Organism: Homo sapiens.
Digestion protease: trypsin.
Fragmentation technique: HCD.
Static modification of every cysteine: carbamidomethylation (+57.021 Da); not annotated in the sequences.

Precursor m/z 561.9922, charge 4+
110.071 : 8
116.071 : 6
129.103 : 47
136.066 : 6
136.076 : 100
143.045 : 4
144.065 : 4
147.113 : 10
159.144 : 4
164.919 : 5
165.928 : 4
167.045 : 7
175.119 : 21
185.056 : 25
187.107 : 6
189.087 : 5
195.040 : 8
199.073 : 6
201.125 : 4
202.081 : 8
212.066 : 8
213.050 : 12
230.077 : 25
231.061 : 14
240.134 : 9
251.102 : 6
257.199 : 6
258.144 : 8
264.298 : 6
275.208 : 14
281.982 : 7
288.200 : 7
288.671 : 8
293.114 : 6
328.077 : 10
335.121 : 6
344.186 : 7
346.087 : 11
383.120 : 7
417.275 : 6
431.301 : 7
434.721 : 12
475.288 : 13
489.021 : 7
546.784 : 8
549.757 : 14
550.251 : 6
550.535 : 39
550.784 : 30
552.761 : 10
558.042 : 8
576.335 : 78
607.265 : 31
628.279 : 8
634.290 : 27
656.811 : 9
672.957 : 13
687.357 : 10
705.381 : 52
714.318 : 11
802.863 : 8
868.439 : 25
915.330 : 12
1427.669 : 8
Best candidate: DNDTENKDVDDDYETAEKK via the M+1 peak [90%]
Mods: none; Molecular formula: C90H138N24O43; Calculated mass: 2242.9350 Da; Matched intensity: 60%; Protein: AT-rich interactive domain-containing protein 4A (ARID4A, P29374); Location: 495-513
Identified fragments:
| m/z | ion |
|---|---|
| 129.103 | y1-H2O |
| 136.076 | imm Y |
| 147.113 | y1 |
| 202.081 | a2 |
| 212.066 | b2-H2O |
| 213.050 | b2-NH3 |
| 230.077 | b2 |
| 231.061 | int DD |
| 240.134 | int EK-H2O |
| 257.199 | y2-H2O |
| 258.144 | int EK |
| 275.208 | y2 |
| 288.671 | y5²⁺ |
| 293.114 | int YE |
| 328.077 | b3-NH3 |
| 344.186 | y6-H2O²⁺ |
| 346.087 | int DDD |
| 434.721 | y7²⁺ |
| 475.288 | y4 |
| 549.757 | y9²⁺ |
| 576.335 | y5 |
| 607.265 | y10²⁺ |
| 705.381 | y6 |
| 714.318 | y12²⁺ |
| 868.439 | y7 |
| 915.330 | b8-NH3 |